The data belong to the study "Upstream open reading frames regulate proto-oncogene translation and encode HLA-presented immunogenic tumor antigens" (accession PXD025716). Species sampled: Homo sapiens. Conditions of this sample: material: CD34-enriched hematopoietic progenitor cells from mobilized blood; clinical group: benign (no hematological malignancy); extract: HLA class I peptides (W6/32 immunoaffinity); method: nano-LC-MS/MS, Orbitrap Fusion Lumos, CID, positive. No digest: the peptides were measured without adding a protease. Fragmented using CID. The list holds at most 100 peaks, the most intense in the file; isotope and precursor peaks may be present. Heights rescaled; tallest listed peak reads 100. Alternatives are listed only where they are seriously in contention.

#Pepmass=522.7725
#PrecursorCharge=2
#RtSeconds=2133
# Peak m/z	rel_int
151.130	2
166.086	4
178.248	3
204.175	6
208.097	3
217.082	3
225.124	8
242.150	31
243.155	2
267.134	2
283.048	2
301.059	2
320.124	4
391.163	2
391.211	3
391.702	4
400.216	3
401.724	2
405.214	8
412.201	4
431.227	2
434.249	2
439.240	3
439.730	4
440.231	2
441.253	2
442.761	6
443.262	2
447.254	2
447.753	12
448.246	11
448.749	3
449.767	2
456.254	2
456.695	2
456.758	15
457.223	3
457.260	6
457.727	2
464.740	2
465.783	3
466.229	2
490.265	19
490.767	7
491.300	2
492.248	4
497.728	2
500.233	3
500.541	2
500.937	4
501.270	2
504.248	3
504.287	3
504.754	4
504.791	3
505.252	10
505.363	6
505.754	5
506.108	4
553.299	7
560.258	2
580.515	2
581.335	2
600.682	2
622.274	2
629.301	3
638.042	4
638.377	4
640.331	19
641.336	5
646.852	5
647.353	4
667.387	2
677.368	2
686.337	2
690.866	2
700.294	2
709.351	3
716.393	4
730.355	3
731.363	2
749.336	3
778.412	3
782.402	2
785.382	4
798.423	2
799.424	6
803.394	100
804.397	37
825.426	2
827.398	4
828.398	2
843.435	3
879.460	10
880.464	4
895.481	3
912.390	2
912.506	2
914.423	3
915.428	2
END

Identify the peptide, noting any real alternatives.
1) LQYSGKTTF	99%

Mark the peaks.
m/z 166.086: y(1)
m/z 267.134: y(2)
m/z 553.299: y(5)
m/z 640.331: y(6)
m/z 803.394: y(7)
m/z 466.229: y(8)^2
m/z 242.150: b(2)
m/z 405.214: b(3)
m/z 492.248: b(4)
m/z 677.368: b(6)
m/z 778.412: b(7)
m/z 879.460: b(8)
m/z 785.382: y(7)-18
m/z 914.423: y(8)-17
m/z 457.223: y(8)-18^2
m/z 225.124: b(2)-17
m/z 431.227: b(8)-18^2
m/z 243.155: b(2)+i
m/z 457.727: y(8)-18^2+i
m/z 641.336: y(6)+i
m/z 804.397: y(7)+i
m/z 880.464: b(8)+i
m/z 915.428: y(8)-17+i

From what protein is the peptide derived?
ADP-ribosylation factor-like protein 8A (ARL8A, Q96BM9), residues 28 to 36 (shared; other genes: 1).

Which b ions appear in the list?
b2, b3, b4, b6, b7 and b8.

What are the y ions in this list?
y1, y2, y5, y6, y7 and y8.

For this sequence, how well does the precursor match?
Theory gives m/z 522.7717; the error is then +1.6 ppm.